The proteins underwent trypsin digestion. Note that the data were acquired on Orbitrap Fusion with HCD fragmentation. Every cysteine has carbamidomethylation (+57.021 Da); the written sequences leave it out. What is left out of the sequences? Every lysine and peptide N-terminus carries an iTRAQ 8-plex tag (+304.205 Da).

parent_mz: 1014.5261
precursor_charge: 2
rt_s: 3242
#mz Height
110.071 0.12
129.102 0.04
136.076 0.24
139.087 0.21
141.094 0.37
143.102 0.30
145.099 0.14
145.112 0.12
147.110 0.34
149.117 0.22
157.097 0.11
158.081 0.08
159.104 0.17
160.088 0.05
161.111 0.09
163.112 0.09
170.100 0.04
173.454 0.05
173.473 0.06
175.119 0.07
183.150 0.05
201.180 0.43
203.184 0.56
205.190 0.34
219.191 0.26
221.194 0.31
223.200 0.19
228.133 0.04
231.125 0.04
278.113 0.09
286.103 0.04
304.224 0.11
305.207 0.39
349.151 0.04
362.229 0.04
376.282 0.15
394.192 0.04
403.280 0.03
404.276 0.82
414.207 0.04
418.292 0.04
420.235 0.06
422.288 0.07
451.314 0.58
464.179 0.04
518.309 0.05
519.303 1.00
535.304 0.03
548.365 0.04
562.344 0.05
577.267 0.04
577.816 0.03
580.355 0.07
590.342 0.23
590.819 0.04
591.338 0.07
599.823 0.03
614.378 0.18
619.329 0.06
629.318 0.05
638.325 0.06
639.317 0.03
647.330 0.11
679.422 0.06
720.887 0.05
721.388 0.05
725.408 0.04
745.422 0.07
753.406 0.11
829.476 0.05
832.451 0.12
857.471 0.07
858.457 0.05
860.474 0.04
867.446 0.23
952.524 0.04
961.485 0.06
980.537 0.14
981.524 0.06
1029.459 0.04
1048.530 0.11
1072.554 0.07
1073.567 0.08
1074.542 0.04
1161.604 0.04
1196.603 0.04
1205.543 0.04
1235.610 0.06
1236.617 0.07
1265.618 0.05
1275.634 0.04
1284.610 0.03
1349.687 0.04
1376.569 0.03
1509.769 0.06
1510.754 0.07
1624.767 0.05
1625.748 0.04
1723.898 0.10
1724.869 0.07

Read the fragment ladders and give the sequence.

The precursor m/z of 1014.5261 at charge 2+ translates to a neutral mass of 2027.038 Da.

y ladder (C-terminus first), start = water + proton (19.018):
y1 451.314: +432.296 = K(+304.21)
y2 614.378: +163.064 = Y
y3 745.422: +131.044 = M
y4 832.451: +87.029 = S
y5 961.485: +129.034 = E
y6 1048.530: +87.045 = S
y7 1161.604: +113.074 = L/I
y8 1275.634: +114.030 = N
y 1624.767: +349.133 = possibly W + Y
What remains between the final y ion and the whole peptide (MH+)? 403.28 = V with the terminal +304.21

b series from the N-terminal end, starting value H+ (1.007):
b1 404.276: +403.269 = V with the terminal +304.21
b2 519.303: +115.027 = a mass that would fit D
b3 590.342: +71.039 = A
b4 753.406: +163.064 = Y
b5 867.446: +114.040 = N
b6 980.537: +113.091 = L/I
b8 1196.603: +216.066 = possibly D + T, or E + S

Partial sequence: V<115.027>AYNLSESMYK. L is written for L/I.

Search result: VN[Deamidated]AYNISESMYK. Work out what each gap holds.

Gap 115.027 -> N[Deamidated] (115.027)
Calculated mass 2027.050 Da; observed 2027.038 Da.

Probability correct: 99%
What each peak is:
  451.314 y1
  614.378 y2
  745.422 y3
  832.451 y4
  961.485 y5
  1048.530 y6
  1161.604 y7
  1275.634 y8
  638.325 y8^2+
  1509.769 y10
  1624.767 y11
  404.276 b1
  519.303 b2
  590.342 b3
  753.406 b4
  867.446 b5
  980.537 b6
  1196.603 b8
  629.318 y8-18^2+
  1265.618 b9-18
  376.282 a1
  562.344 a3
  725.408 a4
  349.151 int(AYN)
  136.076 imm. Y